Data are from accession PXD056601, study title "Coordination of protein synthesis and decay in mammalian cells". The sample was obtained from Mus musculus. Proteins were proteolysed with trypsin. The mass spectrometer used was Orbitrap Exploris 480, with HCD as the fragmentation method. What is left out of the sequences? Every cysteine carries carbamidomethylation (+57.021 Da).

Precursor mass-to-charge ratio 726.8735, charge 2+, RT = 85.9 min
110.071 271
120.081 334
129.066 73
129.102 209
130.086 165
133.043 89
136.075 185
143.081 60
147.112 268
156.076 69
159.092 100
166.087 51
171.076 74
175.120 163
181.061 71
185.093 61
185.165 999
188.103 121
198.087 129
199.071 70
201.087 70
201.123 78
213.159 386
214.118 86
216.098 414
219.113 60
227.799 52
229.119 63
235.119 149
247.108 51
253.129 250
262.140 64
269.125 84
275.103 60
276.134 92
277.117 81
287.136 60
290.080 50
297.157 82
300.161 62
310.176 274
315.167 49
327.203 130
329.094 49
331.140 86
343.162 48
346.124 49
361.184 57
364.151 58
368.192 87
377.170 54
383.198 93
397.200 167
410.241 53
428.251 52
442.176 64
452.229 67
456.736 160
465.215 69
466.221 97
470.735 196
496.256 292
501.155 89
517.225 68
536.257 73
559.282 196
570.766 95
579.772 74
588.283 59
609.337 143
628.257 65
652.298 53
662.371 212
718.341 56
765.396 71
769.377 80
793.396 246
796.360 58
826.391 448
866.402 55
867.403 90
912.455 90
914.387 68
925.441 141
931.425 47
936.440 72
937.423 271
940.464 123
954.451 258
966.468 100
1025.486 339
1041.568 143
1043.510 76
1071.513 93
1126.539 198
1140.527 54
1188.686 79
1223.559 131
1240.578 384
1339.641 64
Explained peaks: 147.11 [y1 +K], 310.18 [y2 +Y], 496.26 [y3 +W], 609.34 [y4 +L], 769.38 [y5 +C], 826.39 [y6 +G], 954.45 [y7 +Q], 1025.49 [y8 +A], 1126.54 [y9 +T], 1240.58 [y10 +N], 1339.64 [y11 +V], 213.16 [b2 +IV], 327.20 [b3 +N], 428.25 [b4 +T], 129.10 [y1-18], 130.09 [y1-17], 937.42 [y7-17], 1223.56 [y10-17], 410.24 [b4-18], 940.46 [b9-17], 185.17 [a2], 188.10 [internal NT-28], 198.09 [internal NT-18], 214.12 [internal VN], 216.10 [internal NT], 269.13 [internal NTA-18], 287.14 [internal NTA], 297.16 [internal VNT-18], 315.17 [internal VNT], 517.23 [internal GCLW], 133.04 [imm C(cam)], 136.08 [imm Y], 159.09 [imm W]
Putative IDs:
1. IVNTAQGCLWYK (confidence 0.90)
Calculated monoisotopic mass: 1451.7231 Da
Precursor error: +6.4 ppm
Explained intensity: 52%
Cleavages seen: 11 of 11
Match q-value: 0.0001
Protein match: Nardilysin (Nrdc, Q8BHG1)
Observed mass: 1451.732 Da